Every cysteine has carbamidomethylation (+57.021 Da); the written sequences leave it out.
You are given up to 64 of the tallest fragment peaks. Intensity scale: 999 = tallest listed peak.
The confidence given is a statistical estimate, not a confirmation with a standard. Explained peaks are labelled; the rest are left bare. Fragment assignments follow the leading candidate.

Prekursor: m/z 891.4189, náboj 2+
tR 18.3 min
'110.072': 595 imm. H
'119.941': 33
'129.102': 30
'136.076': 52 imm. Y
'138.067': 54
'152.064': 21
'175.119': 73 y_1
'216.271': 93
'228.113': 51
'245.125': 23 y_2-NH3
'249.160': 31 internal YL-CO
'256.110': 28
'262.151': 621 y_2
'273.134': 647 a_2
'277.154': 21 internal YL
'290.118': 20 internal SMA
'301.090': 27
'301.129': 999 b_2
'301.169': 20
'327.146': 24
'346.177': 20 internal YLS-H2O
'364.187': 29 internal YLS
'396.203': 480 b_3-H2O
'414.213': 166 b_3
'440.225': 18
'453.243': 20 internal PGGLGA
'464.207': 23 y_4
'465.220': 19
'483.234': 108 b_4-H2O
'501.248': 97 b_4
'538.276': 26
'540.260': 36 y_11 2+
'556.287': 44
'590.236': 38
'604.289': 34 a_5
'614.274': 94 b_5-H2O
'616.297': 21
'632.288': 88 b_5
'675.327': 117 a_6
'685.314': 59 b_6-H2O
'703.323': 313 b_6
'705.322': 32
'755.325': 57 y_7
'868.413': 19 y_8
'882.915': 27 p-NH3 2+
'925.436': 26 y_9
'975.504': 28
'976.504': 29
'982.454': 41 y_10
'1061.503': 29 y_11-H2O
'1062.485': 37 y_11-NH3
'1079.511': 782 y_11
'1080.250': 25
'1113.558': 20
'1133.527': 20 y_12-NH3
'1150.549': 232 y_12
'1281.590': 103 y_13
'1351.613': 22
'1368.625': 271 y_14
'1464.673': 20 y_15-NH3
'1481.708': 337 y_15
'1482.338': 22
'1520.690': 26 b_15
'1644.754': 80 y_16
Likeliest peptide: HYLSMAPGGLGAYSDSR
Probability correct: 0.99
Alternative assignments: none in contention
Modified residues: none
Molecular formula: C77H116N22O25S
Precursor error: +1.7 ppm
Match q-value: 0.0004

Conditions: Taxonomy: Brachypodium distachyon. Sample conditions: material: leaf; health: healthy; extract: co-immunoprecipitation eluate, in-gel trypsin digest. Protease: trypsin. Spectra were acquired by HCD fragmentation; the instrument was Q Exactive HF.